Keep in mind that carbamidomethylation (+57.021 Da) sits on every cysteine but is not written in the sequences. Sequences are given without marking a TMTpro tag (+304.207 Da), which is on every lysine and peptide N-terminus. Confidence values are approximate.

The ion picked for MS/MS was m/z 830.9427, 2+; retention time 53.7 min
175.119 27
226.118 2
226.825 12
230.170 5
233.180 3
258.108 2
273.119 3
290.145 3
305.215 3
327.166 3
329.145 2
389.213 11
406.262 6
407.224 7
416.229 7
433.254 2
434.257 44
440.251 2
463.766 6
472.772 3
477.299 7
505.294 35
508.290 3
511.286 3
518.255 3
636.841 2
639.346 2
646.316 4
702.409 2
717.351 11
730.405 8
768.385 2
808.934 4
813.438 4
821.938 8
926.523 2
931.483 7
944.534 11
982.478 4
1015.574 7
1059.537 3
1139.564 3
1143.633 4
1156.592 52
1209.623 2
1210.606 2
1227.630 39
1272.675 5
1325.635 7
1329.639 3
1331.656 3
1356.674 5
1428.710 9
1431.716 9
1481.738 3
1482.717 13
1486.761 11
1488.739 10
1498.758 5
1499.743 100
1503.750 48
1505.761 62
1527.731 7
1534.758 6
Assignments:
| m/z | ion |
|---|---|
| 175.119 | y(1) |
| 226.118 | internal-PQ |
| 258.108 | internal-QE |
| 273.119 | y(2)-NH3 |
| 290.145 | y(2) |
| 305.215 | whole tag |
| 327.166 | internal-PQT |
| 329.145 | internal-AQE |
| 389.213 | y(3) |
| 406.262 | a(1) |
| 434.257 | b(1) |
| 440.251 | internal-PQTL |
| 477.299 | a(2) |
| 505.294 | b(2) |
| 511.286 | internal-PQTLA |
| 518.255 | y(4) |
| 639.346 | internal-PQTLAQ |
| 646.316 | y(5) |
| 702.409 | a(4) |
| 717.351 | y(6) |
| 730.405 | b(4) |
| 813.438 | b(5)-H2O |
| 821.938 | precursor-H2O 2+ |
| 926.523 | b(6)-H2O |
| 931.483 | y(8) |
| 944.534 | b(6) |
| 1015.574 | b(7) |
| 1059.537 | y(9) |
| 1139.564 | y(10)-NH3 |
| 1143.633 | b(8) |
| 1156.592 | y(10) |
| 1209.623 | y(11)-H2O |
| 1210.606 | y(11)-NH3 |
| 1227.630 | y(11) |
| 1272.675 | b(9) |
| 1486.761 | b(11) |
Likeliest peptide: EAPQTLAQEVDR 99%
Mods: only the fixed ones; Calculated mass: 1659.8753 Da; Mass error: -2.7 ppm; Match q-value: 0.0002; Precursor neutral mass: 1659.871 Da; Order not fixed by the main ion series: T5-L6

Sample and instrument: The protease here was trypsin. For these measurements the instrument was Orbitrap Fusion Lumos.